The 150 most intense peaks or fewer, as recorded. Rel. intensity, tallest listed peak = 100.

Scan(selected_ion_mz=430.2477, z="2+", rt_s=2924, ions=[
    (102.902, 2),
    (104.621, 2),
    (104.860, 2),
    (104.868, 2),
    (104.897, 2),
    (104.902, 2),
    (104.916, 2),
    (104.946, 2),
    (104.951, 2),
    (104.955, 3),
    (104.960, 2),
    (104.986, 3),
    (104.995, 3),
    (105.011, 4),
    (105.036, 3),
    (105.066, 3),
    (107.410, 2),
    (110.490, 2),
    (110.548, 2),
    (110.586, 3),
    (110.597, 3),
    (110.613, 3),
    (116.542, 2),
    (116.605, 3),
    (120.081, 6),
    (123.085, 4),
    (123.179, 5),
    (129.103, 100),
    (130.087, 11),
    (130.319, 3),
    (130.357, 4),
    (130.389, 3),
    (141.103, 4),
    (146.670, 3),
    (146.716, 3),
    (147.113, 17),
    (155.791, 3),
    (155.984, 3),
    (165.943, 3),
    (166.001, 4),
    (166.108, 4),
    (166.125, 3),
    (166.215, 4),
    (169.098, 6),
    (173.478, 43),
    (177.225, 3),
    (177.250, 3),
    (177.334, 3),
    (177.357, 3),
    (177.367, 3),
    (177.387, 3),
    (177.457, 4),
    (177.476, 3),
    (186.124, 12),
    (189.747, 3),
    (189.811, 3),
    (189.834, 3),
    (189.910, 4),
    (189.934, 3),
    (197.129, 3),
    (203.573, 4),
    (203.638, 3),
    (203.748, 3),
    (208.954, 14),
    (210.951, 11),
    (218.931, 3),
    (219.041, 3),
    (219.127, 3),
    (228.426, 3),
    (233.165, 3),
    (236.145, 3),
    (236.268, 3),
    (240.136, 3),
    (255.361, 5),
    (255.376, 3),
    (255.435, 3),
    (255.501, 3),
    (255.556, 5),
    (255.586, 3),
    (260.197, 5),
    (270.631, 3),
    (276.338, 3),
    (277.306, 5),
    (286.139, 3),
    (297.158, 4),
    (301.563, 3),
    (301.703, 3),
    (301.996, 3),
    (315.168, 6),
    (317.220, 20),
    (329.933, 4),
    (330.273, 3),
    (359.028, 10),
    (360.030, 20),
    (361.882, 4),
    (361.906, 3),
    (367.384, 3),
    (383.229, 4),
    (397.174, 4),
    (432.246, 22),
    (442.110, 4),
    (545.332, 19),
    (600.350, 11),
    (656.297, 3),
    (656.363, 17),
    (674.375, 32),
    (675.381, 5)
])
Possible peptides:
- VAKEDLGK (prob. 90%)
Molecular formula: C37H66N10O13 | Theoretical neutral mass: 858.4811 Da | Precursor mass error: -0.3 ppm | Bond coverage: 4 of 7 | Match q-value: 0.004 | Neutral mass: 858.481 Da
Ion assignments: {"147.113": "y_1", "317.220": "y_3", "432.246": "y_4", "656.363": "b_6", "129.103": "y_1-H2O", "130.087": "y_1-NH3", "186.124": "y_2-H2O"}

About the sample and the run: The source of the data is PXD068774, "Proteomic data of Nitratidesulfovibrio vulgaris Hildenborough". Source species: Nitratidesulfovibrio vulgaris str. Hildenborough. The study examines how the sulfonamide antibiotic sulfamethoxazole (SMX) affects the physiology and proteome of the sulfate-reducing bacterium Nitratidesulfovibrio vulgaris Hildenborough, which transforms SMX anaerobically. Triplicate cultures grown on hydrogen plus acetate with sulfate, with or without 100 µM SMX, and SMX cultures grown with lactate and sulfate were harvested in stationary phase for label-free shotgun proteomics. Experimental condition: strain: Hildenborough DSM 644; material: whole cell pellet; treatment: no sulfamethoxazole; dose: 0 µM; medium: hydrogen, acetate, sulfate; time: day 31, late stationary phase; extract: tryptic digest of crude extract. Protease: trypsin. The spectra come from Orbitrap Fusion, and fragmentation was by HCD.